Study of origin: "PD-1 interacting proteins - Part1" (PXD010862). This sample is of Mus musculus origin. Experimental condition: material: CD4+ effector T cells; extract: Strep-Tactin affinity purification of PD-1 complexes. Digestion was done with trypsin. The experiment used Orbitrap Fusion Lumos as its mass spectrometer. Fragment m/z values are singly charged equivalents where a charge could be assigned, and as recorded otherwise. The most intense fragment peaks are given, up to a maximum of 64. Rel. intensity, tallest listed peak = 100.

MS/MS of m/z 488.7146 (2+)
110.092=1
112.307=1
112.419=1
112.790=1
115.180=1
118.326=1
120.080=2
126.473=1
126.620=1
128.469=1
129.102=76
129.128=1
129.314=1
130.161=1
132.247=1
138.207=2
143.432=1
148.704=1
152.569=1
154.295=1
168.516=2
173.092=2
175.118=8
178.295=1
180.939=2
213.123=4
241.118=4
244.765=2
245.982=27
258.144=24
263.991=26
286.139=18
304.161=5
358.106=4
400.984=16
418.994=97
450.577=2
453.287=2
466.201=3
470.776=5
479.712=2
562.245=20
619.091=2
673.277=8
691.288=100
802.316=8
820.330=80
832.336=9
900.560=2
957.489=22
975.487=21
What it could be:
1) [Carbamidomethyl]-VEEEEER | fairly high
Mods: carbamidomethylation on the N-terminus; Formula: C38H61N11O19; Monoisotopic mass: 975.4145 Da; Precursor mass error: +0.1 ppm; Matched intensity: 54%; Cleavages seen: 5 of 6; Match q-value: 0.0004; Measured neutral mass: 975.415 Da; Order not fixed by the main ion series: none
Interpreted peaks:
129.102	a(1)
175.118	y(1)
258.144	a(2)
286.139	b(2)
304.161	y(2)
479.712	precursor-H2O²⁺
562.245	y(4)
691.288	y(5)
802.316	b(6)
820.330	y(6)